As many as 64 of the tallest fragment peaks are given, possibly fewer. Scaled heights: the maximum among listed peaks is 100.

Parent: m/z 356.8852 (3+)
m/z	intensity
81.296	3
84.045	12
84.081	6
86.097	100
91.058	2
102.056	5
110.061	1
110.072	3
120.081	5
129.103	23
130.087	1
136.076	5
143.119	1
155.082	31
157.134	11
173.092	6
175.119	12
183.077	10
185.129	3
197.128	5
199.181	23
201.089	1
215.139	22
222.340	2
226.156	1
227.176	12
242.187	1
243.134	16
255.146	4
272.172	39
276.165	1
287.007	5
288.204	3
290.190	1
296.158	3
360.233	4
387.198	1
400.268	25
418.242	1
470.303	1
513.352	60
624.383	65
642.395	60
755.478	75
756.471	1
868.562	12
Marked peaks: 175.119 y1 +R | 272.172 y2 +P | 400.268 y3 +K | 513.352 y4 +I | 642.395 y5 +E | 755.478 y6 +L | 868.562 y7 +L | 470.303 y8++ +A | 201.089 b2 +EA | 255.146 y2-NH3 | 624.383 y5-H2O | 183.077 b2-H2O | 296.158 b3-H2O | 102.056 a1 | 173.092 a2 | 157.134 int. AL-CO | 185.129 int. AL | 199.181 int. LL-CO | 215.139 int. LE-CO | 226.156 int. KP | 227.176 int. LL | 242.187 int. IK | 243.134 int. LE | 84.045 imm. E-H2O | 84.081 imm. K-NH3 | 86.097 imm. L/I
Top candidate: EALLEIKPR
Chance of being right: 99%
PTMs: none | Formula: C48H85N13O14 | Calculated monoisotopic mass: 1067.6339 Da | Backbone bonds with an ion: 8 of 8 | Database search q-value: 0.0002 | From protein: Dolichyl-diphosphooligosaccharide--protein glycosyltransferase subunit 1 (SMACR_05819, A0A8S8ZKJ2) | Location: 339-347 | Protein's organism: Sordaria macrospora | Precursor neutral mass: 1067.634 Da | Residues the ladder does not order: none

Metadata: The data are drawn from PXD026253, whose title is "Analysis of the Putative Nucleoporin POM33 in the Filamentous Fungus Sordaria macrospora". The origin of the sample is Sordaria macrospora. Sample conditions: material: mycelium; medium: biomalt maize medium (BMM), liquid; time: 3 days growth; extract: anti-TagRFP-T pulldown, in-gel tryptic digest. Digestion of the proteins employed trypsin. Spectra were acquired on Q Exactive HF. Fragment m/z values are singly charged equivalents where a charge could be assigned, and as recorded otherwise.